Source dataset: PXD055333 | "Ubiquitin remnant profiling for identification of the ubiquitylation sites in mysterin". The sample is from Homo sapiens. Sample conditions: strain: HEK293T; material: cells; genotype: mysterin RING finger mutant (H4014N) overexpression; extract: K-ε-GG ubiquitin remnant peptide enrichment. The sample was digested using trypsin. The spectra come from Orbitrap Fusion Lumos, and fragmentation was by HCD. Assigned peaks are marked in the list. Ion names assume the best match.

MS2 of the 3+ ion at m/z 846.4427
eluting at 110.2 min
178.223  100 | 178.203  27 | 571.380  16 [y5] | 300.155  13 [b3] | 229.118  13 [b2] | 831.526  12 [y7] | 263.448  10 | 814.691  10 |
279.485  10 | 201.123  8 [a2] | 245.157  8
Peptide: LDALEWESC(cam)FNK(gg)VLFPLLTK (prob. 60%)
Observed mass: 2536.306 Da